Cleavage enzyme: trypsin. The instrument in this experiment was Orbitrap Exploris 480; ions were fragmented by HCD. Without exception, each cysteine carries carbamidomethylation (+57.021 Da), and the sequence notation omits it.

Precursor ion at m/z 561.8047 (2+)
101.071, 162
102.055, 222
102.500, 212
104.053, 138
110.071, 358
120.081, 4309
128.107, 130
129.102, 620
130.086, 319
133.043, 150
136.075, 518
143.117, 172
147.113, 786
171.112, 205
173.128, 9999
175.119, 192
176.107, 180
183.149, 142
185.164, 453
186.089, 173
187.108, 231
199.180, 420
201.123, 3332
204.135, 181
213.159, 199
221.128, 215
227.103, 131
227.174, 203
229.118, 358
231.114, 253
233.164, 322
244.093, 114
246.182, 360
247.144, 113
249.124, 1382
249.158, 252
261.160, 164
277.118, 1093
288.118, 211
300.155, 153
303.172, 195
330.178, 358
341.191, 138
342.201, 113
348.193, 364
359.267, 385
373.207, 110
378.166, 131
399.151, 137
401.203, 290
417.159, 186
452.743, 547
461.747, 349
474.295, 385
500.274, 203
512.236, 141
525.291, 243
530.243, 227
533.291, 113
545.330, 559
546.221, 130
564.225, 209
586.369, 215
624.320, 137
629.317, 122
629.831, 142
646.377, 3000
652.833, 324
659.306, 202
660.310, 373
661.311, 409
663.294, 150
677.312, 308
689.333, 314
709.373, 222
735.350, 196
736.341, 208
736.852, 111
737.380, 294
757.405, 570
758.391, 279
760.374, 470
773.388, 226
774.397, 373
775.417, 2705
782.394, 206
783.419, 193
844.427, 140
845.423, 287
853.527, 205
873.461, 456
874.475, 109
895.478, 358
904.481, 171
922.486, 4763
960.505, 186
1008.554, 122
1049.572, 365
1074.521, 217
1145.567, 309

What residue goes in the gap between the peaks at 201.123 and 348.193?
The gap comes to 147.070. The residue that fits is phenylalanine (F), residue mass 147.068.

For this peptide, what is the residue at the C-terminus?
K = lysine.

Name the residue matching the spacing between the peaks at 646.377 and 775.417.
The interval measures 129.040 and matches glutamate (E), residue mass 129.043.

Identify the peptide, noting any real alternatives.
SLFETADLVK [very strong]

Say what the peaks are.
102.055: imm E
120.081: imm F
129.102: y1-H2O
130.086: y1-NH3
147.113: y1
173.128: a2
185.164: LV-CO internal
201.123: b2
213.159: LV internal
229.118: DL internal
233.164: LF-CO internal
246.182: y2
249.124: FE-CO internal
261.160: LF internal
277.118: FE internal
288.118: TAD internal
300.155: ADL internal
330.178: b3-H2O
348.193: b3
359.267: y3
378.166: FET internal
401.203: TADL internal
417.159: ETAD internal
452.743: y8-H2O++
461.747: y8++
474.295: y4
545.330: y5
646.377: y6
757.405: y7-H2O
758.391: y7-NH3
775.417: y7
904.481: y8-H2O
922.486: y8

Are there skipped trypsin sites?
No, none.

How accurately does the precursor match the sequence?
m/z (calc) = 561.8057; error = -1.8 ppm.

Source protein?
Protein BatD (EAJ06_12330, A0A415AG12, Bacteroides intestinalis), residues 269 to 278; it is shared, with other genes numbering 4.

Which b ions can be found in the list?
b2 and b3.